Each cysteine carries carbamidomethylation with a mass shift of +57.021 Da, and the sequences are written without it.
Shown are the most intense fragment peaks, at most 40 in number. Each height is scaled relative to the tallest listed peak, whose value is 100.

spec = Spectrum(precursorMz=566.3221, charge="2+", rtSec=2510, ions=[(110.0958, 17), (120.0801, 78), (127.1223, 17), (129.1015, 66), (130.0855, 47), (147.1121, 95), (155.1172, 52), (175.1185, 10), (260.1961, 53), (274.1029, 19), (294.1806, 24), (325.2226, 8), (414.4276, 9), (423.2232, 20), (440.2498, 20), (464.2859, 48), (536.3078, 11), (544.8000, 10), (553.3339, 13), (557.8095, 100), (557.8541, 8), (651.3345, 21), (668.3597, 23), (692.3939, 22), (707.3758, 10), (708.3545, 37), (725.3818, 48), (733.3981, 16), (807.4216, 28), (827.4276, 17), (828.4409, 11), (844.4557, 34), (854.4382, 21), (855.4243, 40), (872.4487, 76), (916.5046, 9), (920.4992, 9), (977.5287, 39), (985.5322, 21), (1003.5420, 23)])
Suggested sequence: (+26)-KGLDLDGFIK
Estimated probability: 90%
Not ruled out: none found
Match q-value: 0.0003; Protein: AsmA family protein (Fjoh_1548, A5FJN3); Observed mass: 1130.630 Da
Assigned peaks:
147.1121,y1
260.1961,y2
464.2859,y4
692.3939,y6
807.4216,y7
920.4992,y8
977.5287,y9
155.1172,b1
325.2226,b3
440.2498,b4
553.3339,b5
668.3597,b6
725.3818,b7
872.4487,b8
985.5322,b9
129.1015,y1-H2O
130.0855,y1-NH3
423.2232,b4-NH3
536.3078,b5-NH3
651.3345,b6-NH3
707.3758,b7-H2O
708.3545,b7-NH3
854.4382,b8-H2O
855.4243,b8-NH3
127.1223,a1
844.4557,a8
557.8095,precursor-NH3^2
120.0801,F immonium

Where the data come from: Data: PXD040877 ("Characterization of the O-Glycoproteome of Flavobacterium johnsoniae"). The sample was taken from Flavobacterium johnsoniae UW101. Digestion protease: trypsin. Data acquired on Orbitrap Fusion Lumos.